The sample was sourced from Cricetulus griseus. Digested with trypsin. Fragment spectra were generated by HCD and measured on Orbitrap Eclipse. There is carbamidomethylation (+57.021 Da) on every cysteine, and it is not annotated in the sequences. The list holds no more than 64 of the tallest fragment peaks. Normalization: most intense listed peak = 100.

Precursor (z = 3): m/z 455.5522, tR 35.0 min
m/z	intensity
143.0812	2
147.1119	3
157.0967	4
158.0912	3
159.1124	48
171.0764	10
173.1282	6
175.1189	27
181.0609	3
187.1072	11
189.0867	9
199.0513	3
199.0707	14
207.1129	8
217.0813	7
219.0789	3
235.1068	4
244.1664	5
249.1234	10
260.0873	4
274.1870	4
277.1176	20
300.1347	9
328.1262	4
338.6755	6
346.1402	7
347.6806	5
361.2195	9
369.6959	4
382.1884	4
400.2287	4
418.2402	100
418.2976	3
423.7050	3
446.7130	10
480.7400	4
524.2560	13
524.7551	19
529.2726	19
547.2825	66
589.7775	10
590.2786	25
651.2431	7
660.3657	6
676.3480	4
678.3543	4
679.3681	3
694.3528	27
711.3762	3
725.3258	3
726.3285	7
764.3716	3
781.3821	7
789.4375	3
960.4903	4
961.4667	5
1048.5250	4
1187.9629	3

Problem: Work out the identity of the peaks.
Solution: 175.12 (y1), 547.28 (y4), 660.37 (y5), 480.74 (y8++), 524.26 (y9++), 589.78 (y10++), 187.11 (b2), 158.09 (y1-NH3), 529.27 (y4-H2O), 300.13 (b3-H2O), 159.11 (a2), 260.09 (internal SGD)

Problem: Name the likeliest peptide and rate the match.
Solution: SVMSGDQLKEDR [0.98]
Another precursor seems to contribute: ESFEGSVR (2+), giving 217.08 (b2), 274.19 (y2), 361.22 (y3), 418.24 (y4), 694.35 (y6), 781.38 (y7)